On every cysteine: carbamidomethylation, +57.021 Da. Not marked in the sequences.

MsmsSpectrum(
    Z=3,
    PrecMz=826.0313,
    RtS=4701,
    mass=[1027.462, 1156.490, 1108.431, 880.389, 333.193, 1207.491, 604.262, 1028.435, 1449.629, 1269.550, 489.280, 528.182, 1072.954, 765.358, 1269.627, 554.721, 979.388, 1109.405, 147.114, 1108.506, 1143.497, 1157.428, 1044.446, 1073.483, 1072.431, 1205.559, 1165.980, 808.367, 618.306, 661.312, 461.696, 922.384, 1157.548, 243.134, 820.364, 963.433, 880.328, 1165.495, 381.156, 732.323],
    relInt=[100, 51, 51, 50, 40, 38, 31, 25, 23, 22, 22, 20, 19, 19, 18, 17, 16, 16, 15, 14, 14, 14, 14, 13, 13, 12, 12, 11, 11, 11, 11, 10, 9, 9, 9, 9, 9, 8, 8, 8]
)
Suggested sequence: DGAHM(ox)PPEAGEVLEFDM(ox)EGVWK
Chance of being right: 0.99
Competing matches: -
PTMs: oxidation on M5 and oxidation on M17
Calculated monoisotopic mass: 2475.0723 Da
Precursor error: -0.1 ppm
Intensity explained: 72%
Cleavages seen: 13 of 21
Precursor neutral mass: 2475.072 Da
Fragment matches: 147.114 y1, 333.193 y2, 489.280 y4, 765.358 y6, 880.389 y7, 1027.462 y8, 1156.490 y9, 381.156 b4, 528.182 b5, 922.384 b9, 461.696 b9²⁺, 979.388 b10, 1108.431 b11, 554.721 b11²⁺, 1207.491 b12, 604.262 b12²⁺, 1449.629 b14, 1072.431 b20²⁺, 1165.495 b21²⁺, 1108.506 y19-NH3²⁺, 1143.497 y20-H2O²⁺, 820.364 p-NH3³⁺, 243.134 LE internal

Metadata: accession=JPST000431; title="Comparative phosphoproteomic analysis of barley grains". Sample details: organism: Hordeum vulgare; material: seed embryo; extract: phosphopeptide enrichment (HAMMOC). Proteolysis was carried out with trypsin. The instrument used was TripleTOF 5600.